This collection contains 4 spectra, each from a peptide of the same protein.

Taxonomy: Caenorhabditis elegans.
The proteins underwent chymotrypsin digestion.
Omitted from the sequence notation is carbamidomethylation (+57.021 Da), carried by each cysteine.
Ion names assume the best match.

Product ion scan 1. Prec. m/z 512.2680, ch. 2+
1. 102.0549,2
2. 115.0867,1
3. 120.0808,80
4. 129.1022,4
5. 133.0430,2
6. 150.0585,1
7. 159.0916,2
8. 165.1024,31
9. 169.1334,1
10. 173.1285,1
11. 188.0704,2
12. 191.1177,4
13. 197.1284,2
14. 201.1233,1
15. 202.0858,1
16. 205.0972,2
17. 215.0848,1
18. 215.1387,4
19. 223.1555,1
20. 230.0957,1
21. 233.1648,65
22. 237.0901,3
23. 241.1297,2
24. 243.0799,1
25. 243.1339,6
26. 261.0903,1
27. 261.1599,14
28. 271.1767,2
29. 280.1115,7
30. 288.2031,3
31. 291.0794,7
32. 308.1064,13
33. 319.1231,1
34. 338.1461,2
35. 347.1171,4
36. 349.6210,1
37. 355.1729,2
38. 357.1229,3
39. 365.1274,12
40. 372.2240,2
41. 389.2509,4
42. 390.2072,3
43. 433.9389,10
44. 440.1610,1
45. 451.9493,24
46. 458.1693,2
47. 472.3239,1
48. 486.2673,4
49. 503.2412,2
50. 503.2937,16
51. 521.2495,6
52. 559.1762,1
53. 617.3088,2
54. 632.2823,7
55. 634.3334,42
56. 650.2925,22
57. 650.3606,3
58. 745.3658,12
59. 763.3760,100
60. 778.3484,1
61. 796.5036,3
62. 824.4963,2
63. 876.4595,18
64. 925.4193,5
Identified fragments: 288.2031 = y2 +RL | 389.2509 = y3 +T | 503.2937 = y4 +N | 634.3334 = y5 +M | 763.3760 = y6 +E | 876.4595 = y7 +L | 261.1599 = b2 +FL | 271.1767 = y2-NH3 | 372.2240 = y3-NH3 | 486.2673 = y4-NH3 | 617.3088 = y5-NH3 | 745.3658 = y6-H2O | 233.1648 = a2 | 215.1387 = int. LE-CO | 243.0799 = int. EM-H2O | 243.1339 = int. LE | 261.0903 = int. EM | 503.2412 = int. MNTR | 102.0549 = E immonium | 120.0808 = F immonium
Interpretation: FLEMNTRL (confidence 99%)

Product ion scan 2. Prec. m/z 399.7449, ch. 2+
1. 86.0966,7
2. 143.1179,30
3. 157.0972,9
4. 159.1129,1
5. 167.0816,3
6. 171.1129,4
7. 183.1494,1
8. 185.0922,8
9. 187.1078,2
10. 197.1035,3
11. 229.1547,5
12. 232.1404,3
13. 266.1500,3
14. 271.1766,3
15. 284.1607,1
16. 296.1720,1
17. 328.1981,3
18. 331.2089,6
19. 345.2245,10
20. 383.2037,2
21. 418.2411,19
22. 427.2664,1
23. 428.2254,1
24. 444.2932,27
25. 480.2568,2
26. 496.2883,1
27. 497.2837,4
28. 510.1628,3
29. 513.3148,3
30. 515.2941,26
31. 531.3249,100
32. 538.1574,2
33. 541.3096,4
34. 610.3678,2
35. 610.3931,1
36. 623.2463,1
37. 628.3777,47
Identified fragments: 345.2245 = y3 +GRL | 444.2932 = y4 +V | 531.3249 = y5 +S | 628.3777 = y6 +P | 171.1129 = b2 +GL | 271.1766 = y2-NH3 | 328.1981 = y3-NH3 | 427.2664 = y4-NH3 | 513.3148 = y5-H2O | 610.3678 = y6-H2O | 143.1179 = a2 | 157.0972 = int. VG | 159.1129 = int. SV-CO | 167.0816 = int. PS-H2O | 185.0922 = int. PS | 187.1078 = int. SV | 266.1500 = int. PSV-H2O | 284.1607 = int. PSV | 497.2837 = int. PSVGR | 86.0966 = L/I immonium
Interpretation: GLPSVGRL (confidence 99%)

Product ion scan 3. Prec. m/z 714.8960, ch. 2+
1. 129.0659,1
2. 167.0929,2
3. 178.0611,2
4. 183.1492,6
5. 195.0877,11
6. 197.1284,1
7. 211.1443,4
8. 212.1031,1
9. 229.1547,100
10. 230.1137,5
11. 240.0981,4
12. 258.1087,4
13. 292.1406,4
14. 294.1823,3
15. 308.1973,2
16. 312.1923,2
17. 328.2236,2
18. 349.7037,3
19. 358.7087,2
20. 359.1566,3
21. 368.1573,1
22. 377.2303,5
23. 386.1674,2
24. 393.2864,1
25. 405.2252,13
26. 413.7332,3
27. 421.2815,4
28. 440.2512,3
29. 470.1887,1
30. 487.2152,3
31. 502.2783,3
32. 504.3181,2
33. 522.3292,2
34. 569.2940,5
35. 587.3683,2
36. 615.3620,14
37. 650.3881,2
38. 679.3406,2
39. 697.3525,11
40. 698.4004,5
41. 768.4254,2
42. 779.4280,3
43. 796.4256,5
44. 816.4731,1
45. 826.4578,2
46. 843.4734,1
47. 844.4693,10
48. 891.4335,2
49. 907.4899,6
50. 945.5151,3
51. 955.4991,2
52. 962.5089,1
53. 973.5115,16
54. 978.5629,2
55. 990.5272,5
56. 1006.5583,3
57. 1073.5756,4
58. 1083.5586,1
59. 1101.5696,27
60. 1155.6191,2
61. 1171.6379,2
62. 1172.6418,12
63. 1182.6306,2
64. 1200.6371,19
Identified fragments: 229.1547 = y2 +PL | 328.2236 = y3 +V | 195.0877 = b2 +GH | 292.1406 = b3 +P | 405.2252 = b4 +L | 502.2783 = b5 +P | 615.3620 = b6 +I | 358.7087 = b7++ +T | 844.4693 = b8 +Q | 973.5115 = b9 +E | 1101.5696 = b10 +Q | 1200.6371 = b11 +V | 211.1443 = y2-H2O | 796.4256 = y7-H2O | 1006.5583 = y9-H2O | 698.4004 = b7-H2O | 349.7037 = b7-H2O++ | 826.4578 = b8-H2O | 413.7332 = b8-H2O++ | 955.4991 = b9-H2O | 1083.5586 = b10-H2O | 1182.6306 = b11-H2O | 167.0929 = a2 | 377.2303 = a4 | 587.3683 = a6 | 816.4731 = a8 | 945.5151 = a9 | 1073.5756 = a10 | 1172.6418 = a11 | 197.1284 = int. VP | 212.1031 = int. TQ-H2O | 230.1137 = int. TQ | 240.0981 = int. QE-H2O | 258.1087 = int. QE | 294.1823 = int. PIT-H2O | 308.1973 = int. PLP | 312.1923 = int. PIT | 359.1566 = int. TQE | 368.1573 = int. QEQ-H2O | 386.1674 = int. QEQ | 421.2815 = int. PLPI | 440.2512 = int. PITQ | 487.2152 = int. TQEQ | 522.3292 = int. PLPIT | 569.2940 = int. PITQE | 650.3881 = int. PLPITQ | 697.3525 = int. PITQEQ
Interpretation: GHPLPITQEQVPL (confidence 99%)

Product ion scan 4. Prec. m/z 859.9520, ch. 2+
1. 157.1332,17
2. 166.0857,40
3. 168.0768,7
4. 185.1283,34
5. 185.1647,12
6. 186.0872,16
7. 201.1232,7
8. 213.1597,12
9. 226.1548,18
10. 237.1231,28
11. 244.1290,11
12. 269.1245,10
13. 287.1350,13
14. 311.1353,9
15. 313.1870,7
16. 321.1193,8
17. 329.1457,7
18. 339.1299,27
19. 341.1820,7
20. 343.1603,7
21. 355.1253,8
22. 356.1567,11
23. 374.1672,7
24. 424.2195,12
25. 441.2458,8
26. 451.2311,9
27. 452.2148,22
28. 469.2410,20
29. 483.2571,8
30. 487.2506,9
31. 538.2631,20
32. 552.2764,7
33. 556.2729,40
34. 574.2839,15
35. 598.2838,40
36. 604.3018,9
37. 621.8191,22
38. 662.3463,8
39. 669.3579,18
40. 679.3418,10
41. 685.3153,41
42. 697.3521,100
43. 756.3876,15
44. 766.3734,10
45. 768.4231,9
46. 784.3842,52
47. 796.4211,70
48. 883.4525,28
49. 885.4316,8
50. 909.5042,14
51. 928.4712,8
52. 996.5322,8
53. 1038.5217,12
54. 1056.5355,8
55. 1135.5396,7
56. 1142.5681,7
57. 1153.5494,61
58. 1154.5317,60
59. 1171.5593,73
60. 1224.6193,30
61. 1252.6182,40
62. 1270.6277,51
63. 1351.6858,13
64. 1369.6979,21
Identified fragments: 166.0857 = y1 +F | 237.1231 = y2 +A | 186.0872 = b2 +QG | 287.1350 = b3 +T | 374.1672 = b4 +S | 487.2506 = b5 +L | 574.2839 = b6 +S | 928.4712 = b9 +PKE | 1056.5355 = b10 +Q | 1171.5593 = b11 +D | 1270.6277 = b12 +V | 1369.6979 = b13 +V | 168.0768 = b2-H2O | 269.1245 = b3-H2O | 356.1567 = b4-H2O | 469.2410 = b5-H2O | 556.2729 = b6-H2O | 1038.5217 = b10-H2O | 1153.5494 = b11-H2O | 1154.5317 = b11-NH3 | 1252.6182 = b12-H2O | 1351.6858 = b13-H2O | 157.1332 = int. IA-CO | 185.1283 = int. IA | 185.1647 = int. VI-CO | 201.1232 = int. SL | 213.1597 = int. VI | 226.1548 = int. PK | 313.1870 = int. SPK | 343.1603 = int. QDV | 483.2571 = int. PKEQ | 598.2838 = int. PKEQD | 697.3521 = int. PKEQDV
Interpretation: QGTSLSPKEQDVVIAF (confidence 99%)

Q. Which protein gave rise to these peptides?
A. Propionyl-CoA carboxylase alpha chain, mitochondrial (pcca-1, Q19842).

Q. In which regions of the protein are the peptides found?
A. FLEMNTRL (333-340), GHPLPITQEQVPL (365-377), GLPSVGRL (396-403), QGTSLSPKEQDVVIAF (499-514).

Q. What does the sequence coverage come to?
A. 6% (45 of 724 residues).